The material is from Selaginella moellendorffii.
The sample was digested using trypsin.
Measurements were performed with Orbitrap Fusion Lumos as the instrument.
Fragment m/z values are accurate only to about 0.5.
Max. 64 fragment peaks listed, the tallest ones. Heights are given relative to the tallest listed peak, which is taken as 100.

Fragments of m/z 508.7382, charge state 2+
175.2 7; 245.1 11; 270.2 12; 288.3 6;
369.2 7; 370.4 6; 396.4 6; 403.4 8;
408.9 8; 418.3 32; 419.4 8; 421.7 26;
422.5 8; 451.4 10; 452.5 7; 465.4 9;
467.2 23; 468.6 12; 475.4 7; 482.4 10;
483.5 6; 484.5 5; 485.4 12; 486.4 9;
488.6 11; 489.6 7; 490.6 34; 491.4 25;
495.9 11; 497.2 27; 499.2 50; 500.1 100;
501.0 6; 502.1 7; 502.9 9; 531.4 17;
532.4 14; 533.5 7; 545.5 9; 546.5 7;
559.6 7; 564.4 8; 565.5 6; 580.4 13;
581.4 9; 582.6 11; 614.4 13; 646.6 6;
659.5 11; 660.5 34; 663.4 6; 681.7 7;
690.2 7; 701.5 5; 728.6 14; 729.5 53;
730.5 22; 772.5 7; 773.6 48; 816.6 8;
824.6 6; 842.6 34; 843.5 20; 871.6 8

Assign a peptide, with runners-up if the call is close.
SSLDEYFR
Match confidence: confident, 99%

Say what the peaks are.
270.2 is b_3-H2O, 288.3 is b_3, 403.4 is b_4, 465.4 is y_7++, 485.4 is y_3, 500.1 is parent-H2O++, 614.4 is y_4, 729.5 is y_5, 730.5 is y_5 isotope, 842.6 is y_6, 843.5 is y_6 isotope

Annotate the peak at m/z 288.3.
The ion b_3 gives the peak at m/z 288.3; it corresponds to the first 3 residues (SSL), charge 1+.

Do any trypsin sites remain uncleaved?
No missed sites.